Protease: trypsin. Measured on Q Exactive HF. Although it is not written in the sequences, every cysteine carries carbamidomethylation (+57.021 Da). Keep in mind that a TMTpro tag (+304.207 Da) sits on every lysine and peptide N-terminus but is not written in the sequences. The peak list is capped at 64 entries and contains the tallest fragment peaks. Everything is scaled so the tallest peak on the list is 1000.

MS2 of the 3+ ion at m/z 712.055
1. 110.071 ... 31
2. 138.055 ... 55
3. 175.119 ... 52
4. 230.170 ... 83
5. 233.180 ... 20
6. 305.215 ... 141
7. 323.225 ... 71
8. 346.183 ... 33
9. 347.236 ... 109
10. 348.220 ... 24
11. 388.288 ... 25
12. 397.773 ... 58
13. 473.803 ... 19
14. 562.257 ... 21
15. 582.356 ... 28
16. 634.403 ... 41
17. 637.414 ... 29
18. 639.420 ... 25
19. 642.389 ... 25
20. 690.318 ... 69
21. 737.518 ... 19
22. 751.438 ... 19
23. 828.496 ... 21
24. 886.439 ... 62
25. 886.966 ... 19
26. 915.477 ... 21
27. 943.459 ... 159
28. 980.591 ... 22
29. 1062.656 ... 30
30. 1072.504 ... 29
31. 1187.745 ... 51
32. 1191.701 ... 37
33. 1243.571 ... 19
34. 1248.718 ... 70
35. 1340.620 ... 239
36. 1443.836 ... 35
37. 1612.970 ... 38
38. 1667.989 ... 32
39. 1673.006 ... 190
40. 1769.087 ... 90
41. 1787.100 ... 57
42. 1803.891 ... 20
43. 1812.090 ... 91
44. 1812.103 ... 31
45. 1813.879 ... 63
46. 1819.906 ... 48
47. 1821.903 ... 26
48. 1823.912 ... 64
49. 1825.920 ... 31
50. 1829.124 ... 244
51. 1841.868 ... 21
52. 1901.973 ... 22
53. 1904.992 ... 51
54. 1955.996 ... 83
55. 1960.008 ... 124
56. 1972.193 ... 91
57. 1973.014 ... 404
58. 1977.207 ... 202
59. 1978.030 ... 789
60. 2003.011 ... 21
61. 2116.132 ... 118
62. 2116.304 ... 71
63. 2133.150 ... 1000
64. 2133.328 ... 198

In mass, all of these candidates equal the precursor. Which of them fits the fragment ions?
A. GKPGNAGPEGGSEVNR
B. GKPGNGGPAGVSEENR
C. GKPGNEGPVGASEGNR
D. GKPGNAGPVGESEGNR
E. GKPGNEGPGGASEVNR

C fits best.

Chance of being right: 99%
What each peak is:
* 175.12 = y1 +R
* 346.18 = y3 +GN
* 562.26 = y5 +SE
* 690.32 = y7 +GA
* 886.44 = y9 +PV
* 943.46 = y10 +G
* 1072.50 = y11 +E
* 1243.57 = y13 +GN
* 1340.62 = y14 +P
* 886.97 = y15²⁺ +K
* 397.77 = b2²⁺ +GK
* 1062.66 = b5 +PGN
* 1191.70 = b6 +E
* 1248.72 = b7 +G
* 751.44 = b10²⁺ +PVG
* 305.22 = intact tag